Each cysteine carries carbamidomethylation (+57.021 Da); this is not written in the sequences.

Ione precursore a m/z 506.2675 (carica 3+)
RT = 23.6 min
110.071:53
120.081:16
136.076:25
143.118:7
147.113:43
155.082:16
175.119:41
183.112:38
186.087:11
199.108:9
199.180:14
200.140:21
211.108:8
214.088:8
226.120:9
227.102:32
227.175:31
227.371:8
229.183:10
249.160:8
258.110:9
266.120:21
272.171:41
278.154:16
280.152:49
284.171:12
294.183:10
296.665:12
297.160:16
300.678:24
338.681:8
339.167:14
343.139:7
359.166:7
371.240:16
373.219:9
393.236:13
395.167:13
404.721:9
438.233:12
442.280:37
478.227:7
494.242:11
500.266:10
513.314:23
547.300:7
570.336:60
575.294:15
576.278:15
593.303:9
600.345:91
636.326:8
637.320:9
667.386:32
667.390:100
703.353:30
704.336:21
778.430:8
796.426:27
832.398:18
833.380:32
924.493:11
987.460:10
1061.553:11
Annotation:
| m/z | ion |
|---|---|
| 175.119 | y1 +R |
| 272.171 | y2 +P |
| 371.240 | y3 +V |
| 442.280 | y4 +A |
| 513.314 | y5 +A |
| 570.336 | y6 +G |
| 667.390 | y7 +P |
| 796.426 | y8 +E |
| 924.493 | y9 +Q |
| 1061.553 | y10 +H |
| 593.303 | b5 |
| 297.160 | b5++ |
| 778.430 | y8-H2O |
| 636.326 | y12-H2O++ |
| 211.108 | b2-NH3 |
| 339.167 | b3-H2O |
| 438.233 | b4-H2O |
| 575.294 | b5-H2O |
| 576.278 | b5-NH3 |
| 703.353 | b6-H2O |
| 704.336 | b6-NH3 |
| 832.398 | b7-H2O |
| 833.380 | b7-NH3 |
| 987.460 | b9-NH3 |
| 200.140 | a2 |
| 500.266 | precursor-H2O+++ |
| 155.082 | int. PG |
| 199.108 | int. EP-CO |
| 226.120 | int. PGA |
| 227.102 | int. EP |
| 258.110 | int. QE |
| 395.167 | int. HQE |
| 110.071 | immonium H |
Candidate peptides:
  QVEVHQEPGAAVPR - 0.99
Modified residues: none; Precursor error: +0.8 ppm; Matched intensity: 57%; Backbone bonds with an ion: 10 of 13; Source protein: Solute carrier family 38 member 10 (SLC38A10, Q9HBR0); Position in protein: 747-760; Organism: Homo sapiens; Residues the ladder does not order: Q1-V4

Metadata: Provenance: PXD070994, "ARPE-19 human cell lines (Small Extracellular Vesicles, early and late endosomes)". Species of origin: Homo sapiens. Sample conditions: strain: ARPE-19; material: late endosomes; genotype: wild type. Proteolysis was carried out with trypsin. Instrument | Q Exactive HF.